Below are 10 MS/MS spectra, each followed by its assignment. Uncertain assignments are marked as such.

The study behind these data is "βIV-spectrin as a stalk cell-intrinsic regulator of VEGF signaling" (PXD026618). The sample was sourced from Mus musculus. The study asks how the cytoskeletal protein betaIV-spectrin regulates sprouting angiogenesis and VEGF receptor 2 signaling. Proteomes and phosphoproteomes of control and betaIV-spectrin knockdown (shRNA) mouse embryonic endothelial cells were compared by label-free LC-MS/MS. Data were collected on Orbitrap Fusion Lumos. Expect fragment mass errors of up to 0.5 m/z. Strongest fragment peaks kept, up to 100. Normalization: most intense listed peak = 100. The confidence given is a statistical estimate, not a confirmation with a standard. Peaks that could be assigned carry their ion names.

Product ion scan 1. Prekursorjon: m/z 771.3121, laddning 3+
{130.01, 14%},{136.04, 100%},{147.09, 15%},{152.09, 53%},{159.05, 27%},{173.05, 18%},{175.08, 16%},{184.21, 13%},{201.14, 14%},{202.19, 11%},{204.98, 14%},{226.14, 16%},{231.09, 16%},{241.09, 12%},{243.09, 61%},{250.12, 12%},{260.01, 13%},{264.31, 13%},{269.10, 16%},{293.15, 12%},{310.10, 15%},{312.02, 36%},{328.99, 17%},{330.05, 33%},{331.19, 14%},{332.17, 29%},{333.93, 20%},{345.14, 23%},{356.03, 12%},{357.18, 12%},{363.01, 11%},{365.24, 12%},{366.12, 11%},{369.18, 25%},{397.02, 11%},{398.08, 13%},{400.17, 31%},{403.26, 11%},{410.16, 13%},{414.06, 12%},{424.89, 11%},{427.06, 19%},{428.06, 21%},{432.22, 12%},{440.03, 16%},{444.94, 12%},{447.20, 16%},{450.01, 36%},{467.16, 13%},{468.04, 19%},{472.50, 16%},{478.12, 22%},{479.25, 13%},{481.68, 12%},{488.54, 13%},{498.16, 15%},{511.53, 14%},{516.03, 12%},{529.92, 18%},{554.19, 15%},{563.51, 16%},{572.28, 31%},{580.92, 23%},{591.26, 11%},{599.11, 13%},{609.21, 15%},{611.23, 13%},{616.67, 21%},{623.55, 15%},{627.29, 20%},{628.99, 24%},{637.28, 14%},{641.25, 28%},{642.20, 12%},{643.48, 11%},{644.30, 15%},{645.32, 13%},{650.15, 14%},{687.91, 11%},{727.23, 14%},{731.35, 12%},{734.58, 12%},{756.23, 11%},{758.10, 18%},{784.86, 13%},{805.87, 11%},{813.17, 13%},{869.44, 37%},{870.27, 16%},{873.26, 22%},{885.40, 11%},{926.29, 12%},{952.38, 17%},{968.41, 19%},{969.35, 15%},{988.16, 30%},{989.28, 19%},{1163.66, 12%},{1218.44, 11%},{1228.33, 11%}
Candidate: unknown

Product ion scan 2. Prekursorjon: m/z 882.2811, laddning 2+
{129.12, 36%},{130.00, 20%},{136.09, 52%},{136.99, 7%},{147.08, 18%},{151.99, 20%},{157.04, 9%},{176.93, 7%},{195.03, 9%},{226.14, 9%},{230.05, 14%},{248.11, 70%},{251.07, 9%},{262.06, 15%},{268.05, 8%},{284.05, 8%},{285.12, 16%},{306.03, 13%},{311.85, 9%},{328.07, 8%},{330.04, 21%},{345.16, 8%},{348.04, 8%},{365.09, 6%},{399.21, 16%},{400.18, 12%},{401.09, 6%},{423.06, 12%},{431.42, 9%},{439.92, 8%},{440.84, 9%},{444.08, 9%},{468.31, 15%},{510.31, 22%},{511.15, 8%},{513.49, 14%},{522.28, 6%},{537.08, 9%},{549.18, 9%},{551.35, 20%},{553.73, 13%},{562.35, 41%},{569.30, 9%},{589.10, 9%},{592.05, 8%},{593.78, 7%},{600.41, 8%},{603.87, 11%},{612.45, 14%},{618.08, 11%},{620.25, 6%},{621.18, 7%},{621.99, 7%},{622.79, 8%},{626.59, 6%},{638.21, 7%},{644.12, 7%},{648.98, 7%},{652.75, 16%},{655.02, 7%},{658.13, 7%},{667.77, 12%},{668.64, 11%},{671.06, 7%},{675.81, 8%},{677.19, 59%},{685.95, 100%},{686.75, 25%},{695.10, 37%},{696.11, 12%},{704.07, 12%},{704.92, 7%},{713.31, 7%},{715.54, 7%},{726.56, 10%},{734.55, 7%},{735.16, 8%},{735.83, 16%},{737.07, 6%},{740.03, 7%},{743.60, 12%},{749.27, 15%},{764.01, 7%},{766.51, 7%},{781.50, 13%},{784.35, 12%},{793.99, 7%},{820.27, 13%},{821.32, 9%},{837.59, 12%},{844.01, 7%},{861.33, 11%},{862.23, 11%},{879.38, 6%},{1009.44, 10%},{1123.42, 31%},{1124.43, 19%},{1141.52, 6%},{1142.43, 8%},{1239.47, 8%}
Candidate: none found

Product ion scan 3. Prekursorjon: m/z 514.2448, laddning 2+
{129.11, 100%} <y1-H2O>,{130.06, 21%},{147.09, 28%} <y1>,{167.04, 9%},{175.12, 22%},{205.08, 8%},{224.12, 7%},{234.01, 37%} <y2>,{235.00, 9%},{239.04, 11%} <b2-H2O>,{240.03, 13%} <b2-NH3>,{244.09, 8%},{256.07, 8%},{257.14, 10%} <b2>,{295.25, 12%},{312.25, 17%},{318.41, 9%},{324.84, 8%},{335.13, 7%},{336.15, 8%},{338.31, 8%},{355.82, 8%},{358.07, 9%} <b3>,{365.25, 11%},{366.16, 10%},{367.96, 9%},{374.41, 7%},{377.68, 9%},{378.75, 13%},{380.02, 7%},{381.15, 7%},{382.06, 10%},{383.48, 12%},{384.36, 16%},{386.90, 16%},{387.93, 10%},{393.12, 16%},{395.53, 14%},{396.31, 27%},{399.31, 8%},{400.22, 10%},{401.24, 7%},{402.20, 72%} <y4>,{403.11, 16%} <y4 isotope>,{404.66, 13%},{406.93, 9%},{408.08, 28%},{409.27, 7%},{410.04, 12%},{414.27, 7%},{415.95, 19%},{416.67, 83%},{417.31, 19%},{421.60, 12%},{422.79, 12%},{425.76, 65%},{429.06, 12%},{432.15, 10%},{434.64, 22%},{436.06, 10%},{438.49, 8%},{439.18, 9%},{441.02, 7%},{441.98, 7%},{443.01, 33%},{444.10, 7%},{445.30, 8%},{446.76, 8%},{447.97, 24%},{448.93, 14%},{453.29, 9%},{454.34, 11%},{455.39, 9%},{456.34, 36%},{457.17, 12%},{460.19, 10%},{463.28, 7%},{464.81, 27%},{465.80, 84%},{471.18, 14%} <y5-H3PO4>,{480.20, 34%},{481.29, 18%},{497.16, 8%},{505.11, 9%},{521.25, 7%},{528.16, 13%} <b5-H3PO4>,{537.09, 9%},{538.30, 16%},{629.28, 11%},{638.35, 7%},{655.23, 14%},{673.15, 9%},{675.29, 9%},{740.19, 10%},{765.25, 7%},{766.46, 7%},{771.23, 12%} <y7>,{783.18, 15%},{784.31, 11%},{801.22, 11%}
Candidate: KQTTS[Phospho]PASK, 0.85; KQTT[Phospho]SPASK, 0.05; KQT[Phospho]TSPASK, 0.05

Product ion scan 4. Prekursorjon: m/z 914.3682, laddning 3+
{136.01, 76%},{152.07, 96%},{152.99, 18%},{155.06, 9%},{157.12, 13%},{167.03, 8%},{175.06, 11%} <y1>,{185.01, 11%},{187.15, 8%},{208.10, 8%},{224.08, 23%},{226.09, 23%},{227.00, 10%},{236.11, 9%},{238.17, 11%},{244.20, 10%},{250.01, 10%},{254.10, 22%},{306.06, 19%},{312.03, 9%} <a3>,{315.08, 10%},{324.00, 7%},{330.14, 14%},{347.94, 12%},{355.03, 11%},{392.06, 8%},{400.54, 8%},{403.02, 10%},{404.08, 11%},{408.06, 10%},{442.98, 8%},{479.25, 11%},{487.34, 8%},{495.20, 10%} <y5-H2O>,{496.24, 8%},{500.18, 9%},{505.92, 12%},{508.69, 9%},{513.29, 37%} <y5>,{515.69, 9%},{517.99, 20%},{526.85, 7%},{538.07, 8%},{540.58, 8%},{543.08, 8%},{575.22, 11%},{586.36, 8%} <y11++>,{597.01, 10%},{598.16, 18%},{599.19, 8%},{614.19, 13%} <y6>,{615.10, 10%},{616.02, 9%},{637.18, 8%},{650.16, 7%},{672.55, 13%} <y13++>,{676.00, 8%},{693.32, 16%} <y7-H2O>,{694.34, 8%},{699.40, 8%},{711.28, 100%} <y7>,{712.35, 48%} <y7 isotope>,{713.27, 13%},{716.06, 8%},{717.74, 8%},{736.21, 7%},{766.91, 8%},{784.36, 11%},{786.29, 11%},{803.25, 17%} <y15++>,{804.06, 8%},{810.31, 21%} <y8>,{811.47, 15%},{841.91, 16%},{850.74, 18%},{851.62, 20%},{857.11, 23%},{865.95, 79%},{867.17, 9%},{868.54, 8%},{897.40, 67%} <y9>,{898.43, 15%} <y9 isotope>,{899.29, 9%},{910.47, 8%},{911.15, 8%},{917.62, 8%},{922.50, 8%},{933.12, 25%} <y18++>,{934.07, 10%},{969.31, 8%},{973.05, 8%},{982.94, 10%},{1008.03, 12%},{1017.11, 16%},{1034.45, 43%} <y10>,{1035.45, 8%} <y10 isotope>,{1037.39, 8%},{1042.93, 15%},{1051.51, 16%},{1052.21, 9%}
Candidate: ATS[Phospho]PSSS[Phospho]VSGDFDDGHHSVPTPGPSR, 0.20; AT[Phospho]S[Phospho]PSSSVSGDFDDGHHSVPTPGPSR, 0.20; ATS[Phospho]PS[Phospho]SSVSGDFDDGHHSVPTPGPSR, 0.10; ATS[Phospho]PSSSVS[Phospho]GDFDDGHHSVPTPGPSR, 0.10

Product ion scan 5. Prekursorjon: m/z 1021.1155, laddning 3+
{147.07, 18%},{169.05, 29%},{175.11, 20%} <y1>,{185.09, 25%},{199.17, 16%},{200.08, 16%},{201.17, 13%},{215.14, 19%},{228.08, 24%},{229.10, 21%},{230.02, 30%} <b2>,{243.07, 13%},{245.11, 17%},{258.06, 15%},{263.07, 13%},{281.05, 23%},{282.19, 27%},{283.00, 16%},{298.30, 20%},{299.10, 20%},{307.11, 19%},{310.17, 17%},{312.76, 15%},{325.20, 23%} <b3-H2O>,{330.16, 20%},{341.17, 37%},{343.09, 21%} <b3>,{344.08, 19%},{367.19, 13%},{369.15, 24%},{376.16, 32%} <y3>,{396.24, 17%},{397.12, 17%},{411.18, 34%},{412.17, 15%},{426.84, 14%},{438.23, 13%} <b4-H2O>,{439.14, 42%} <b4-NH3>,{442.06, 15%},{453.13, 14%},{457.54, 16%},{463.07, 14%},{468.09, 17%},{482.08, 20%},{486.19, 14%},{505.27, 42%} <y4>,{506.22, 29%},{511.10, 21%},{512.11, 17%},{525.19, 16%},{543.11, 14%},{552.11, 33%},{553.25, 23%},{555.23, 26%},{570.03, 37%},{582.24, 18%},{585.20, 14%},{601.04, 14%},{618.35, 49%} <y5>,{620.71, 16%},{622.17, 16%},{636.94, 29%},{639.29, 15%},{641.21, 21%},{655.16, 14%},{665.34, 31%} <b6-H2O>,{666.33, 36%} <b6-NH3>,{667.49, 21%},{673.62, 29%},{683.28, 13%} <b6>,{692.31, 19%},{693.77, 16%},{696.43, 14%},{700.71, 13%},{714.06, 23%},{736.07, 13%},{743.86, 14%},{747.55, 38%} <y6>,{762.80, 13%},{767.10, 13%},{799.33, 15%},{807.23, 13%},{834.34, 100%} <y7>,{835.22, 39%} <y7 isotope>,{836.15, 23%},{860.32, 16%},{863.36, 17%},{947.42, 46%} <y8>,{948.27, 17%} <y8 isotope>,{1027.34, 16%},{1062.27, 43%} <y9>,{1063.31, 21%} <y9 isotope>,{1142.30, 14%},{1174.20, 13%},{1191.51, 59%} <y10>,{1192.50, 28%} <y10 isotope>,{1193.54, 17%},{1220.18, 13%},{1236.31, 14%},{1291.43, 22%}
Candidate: QTLINIPALNDS[Phospho]DS[Phospho]EVEDISEIESNR, 0.99

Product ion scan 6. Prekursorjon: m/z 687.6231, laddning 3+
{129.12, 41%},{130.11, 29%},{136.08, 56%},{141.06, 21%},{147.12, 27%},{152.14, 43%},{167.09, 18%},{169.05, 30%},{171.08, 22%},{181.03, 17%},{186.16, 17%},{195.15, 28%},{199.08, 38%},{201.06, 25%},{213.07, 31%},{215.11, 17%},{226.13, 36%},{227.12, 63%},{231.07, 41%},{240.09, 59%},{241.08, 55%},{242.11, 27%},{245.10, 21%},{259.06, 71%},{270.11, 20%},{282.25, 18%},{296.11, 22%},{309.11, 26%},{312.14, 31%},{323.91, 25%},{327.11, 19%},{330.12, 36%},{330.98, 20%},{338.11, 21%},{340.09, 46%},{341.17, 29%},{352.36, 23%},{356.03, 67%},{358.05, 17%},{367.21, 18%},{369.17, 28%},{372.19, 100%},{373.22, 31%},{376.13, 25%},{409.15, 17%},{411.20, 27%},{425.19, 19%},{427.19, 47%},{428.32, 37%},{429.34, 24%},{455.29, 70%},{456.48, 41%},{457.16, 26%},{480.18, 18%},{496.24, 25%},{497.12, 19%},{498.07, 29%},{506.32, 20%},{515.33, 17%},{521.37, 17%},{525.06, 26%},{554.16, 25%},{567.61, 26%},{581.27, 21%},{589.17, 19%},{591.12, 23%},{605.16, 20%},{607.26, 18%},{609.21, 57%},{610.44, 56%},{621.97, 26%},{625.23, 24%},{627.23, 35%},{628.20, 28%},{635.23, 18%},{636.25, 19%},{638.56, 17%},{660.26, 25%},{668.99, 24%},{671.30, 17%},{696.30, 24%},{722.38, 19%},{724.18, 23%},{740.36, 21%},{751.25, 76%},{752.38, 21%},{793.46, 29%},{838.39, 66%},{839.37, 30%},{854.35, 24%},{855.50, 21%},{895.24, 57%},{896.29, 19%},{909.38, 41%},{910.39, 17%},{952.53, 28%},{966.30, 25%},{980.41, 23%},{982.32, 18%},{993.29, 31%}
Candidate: unknown

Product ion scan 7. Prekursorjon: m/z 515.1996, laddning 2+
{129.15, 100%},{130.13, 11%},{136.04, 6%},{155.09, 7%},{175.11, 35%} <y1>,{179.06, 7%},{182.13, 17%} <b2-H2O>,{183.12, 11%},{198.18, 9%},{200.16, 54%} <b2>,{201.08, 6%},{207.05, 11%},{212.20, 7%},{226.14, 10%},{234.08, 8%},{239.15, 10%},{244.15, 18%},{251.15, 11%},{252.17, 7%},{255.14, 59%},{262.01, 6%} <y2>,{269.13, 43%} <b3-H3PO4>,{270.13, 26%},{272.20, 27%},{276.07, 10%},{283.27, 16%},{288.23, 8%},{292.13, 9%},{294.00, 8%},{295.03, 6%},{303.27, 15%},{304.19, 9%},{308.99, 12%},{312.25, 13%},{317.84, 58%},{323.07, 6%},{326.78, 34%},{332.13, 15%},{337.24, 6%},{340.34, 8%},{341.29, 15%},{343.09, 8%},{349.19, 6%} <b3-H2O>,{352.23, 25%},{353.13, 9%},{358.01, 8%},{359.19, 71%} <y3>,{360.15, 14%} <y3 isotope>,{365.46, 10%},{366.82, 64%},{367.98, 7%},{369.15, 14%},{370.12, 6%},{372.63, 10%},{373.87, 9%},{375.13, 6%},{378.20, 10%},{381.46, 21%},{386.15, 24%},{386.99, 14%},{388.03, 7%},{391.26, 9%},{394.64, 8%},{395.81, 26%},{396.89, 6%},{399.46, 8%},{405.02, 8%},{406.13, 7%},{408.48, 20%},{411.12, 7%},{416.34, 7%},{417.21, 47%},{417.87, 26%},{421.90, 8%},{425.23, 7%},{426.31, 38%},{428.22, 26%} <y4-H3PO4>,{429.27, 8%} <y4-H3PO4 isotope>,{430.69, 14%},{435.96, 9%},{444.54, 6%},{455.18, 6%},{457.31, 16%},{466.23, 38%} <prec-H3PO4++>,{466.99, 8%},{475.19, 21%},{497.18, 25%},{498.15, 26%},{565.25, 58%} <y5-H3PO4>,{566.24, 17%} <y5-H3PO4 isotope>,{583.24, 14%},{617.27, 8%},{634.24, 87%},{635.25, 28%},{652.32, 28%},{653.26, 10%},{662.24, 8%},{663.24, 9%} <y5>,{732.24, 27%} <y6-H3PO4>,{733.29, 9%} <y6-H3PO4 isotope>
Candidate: AKS[Phospho]HS[Phospho]PSR, 0.99

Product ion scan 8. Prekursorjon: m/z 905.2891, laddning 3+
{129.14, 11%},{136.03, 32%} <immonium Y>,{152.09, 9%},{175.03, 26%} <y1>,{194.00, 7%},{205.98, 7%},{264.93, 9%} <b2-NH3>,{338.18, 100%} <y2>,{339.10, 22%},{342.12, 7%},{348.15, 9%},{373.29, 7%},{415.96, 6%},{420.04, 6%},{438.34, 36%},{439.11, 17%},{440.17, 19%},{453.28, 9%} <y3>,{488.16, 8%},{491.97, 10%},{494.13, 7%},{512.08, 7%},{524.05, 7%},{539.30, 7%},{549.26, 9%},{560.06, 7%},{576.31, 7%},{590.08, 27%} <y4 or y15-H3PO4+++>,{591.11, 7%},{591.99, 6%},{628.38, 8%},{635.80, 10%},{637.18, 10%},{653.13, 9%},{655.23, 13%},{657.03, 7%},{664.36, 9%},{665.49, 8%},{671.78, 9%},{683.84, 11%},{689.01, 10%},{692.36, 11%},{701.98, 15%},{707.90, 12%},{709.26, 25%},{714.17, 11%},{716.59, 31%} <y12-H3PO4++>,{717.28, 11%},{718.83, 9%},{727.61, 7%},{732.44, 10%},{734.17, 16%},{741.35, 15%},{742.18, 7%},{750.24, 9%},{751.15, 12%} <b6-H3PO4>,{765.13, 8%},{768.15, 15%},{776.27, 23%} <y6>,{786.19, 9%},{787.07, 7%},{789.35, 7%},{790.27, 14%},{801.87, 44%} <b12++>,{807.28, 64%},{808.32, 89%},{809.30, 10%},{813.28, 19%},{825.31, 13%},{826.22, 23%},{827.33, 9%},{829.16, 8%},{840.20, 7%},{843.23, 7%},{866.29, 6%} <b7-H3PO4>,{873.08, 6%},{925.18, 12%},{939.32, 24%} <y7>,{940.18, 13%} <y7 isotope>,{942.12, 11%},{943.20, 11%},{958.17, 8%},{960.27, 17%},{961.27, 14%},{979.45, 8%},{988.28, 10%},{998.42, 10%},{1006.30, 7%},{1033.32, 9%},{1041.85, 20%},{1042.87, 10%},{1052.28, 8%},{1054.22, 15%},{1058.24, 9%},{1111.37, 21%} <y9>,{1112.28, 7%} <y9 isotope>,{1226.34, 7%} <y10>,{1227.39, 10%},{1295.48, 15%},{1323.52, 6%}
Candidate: NS[Phospho]DRS[Phospho]EDGYHS[Phospho]DGDYGEHDYR, 0.40; NS[Phospho]DRSEDGY[Phospho]HS[Phospho]DGDYGEHDYR, 0.35; NSDRS[Phospho]EDGY[Phospho]HS[Phospho]DGDYGEHDYR, 0.20

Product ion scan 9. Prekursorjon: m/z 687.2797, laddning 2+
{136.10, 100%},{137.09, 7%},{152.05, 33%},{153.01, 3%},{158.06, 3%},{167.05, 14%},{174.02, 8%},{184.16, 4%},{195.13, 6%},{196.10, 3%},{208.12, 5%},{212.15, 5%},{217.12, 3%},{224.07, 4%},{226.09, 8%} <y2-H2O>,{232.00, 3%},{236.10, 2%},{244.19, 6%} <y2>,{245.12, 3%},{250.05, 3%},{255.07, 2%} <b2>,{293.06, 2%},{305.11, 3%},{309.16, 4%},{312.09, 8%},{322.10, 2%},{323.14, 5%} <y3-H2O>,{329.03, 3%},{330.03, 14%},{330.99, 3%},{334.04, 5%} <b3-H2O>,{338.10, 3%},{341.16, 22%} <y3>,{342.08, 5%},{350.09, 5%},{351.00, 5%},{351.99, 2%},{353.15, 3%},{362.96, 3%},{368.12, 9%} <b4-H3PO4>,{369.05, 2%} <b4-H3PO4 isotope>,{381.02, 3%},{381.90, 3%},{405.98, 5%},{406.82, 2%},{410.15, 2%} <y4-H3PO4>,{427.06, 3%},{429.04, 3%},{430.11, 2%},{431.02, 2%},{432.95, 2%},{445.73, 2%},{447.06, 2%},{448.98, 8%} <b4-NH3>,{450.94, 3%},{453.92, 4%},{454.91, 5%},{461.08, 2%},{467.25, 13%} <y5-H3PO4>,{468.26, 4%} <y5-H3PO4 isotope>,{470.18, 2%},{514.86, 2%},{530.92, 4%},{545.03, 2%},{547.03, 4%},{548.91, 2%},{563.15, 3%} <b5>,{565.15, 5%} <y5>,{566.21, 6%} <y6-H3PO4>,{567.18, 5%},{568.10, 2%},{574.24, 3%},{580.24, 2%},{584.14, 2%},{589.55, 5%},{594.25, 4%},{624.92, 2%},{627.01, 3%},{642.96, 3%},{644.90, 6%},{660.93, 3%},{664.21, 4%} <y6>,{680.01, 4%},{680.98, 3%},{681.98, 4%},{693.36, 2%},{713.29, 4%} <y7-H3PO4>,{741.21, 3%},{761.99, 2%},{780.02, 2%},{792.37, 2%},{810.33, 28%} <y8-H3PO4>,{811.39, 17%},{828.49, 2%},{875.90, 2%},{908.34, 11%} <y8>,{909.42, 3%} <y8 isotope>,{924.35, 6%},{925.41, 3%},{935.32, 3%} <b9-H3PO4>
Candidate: SS[Phospho]PNPFVGS[Phospho]PPK, 0.70; S[Phospho]SPNPFVGS[Phospho]PPK, 0.30

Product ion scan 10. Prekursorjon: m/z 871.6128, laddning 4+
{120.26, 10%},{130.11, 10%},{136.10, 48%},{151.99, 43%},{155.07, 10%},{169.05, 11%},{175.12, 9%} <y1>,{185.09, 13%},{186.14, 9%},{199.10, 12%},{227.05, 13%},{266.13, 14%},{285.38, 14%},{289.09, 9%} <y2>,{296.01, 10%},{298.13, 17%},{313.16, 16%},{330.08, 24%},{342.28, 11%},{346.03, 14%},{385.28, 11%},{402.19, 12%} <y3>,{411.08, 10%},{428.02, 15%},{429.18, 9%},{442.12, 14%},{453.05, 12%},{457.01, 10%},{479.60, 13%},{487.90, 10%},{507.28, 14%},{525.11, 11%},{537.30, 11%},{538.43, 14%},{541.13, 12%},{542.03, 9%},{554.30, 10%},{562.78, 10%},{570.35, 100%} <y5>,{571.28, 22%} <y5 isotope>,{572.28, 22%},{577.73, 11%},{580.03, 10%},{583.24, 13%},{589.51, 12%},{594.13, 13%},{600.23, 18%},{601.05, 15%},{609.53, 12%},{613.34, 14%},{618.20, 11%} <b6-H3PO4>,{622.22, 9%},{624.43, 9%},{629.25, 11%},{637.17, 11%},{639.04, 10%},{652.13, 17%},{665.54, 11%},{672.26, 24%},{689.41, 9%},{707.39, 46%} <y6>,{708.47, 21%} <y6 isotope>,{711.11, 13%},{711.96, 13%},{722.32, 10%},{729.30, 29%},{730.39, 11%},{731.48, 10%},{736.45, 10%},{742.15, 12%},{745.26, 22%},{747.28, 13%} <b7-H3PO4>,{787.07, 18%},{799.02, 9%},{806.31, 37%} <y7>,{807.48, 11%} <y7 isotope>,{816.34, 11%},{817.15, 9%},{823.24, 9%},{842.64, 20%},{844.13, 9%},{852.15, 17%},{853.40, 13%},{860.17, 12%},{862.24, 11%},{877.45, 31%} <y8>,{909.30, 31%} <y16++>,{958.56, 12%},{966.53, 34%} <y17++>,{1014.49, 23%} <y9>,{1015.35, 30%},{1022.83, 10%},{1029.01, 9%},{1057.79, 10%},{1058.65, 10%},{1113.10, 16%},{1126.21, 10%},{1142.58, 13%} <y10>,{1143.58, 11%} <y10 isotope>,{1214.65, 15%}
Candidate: GTFS[Phospho]DQELDAQS[Phospho]LDDEDDSLQHAVHPALNR, 0.65; GT[Phospho]FSDQELDAQS[Phospho]LDDEDDSLQHAVHPALNR, 0.35